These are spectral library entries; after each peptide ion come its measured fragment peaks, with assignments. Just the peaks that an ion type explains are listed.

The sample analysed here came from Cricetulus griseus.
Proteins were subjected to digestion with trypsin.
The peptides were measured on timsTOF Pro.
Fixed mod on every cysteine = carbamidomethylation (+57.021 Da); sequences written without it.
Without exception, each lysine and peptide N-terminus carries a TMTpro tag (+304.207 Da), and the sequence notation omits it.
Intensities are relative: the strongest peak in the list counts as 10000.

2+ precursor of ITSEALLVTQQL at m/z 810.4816
242.152 | 760 <y2-H2O+>
418.300 | 637 <b1+>
457.240 | 846 <internal VTQQ>
472.241 | 338 <y4-NH3+>
489.263 | 341 <y4+>
519.344 | 621 <b2+>
606.383 | 345 <b3+>
707.423 | 359 <a4+>
717.405 | 856 <b4-H2O+>
735.420 | 2974 <b4+>
806.457 | 9785 <b5+>
919.543 | 10000 <b6+>
1004.637 | 340 <a7+>
1032.630 | 5820 <b7+>
1131.697 | 2515 <b8+>
1232.745 | 965 <b9+>
1360.804 | 356 <b10+>
Reliability: near certain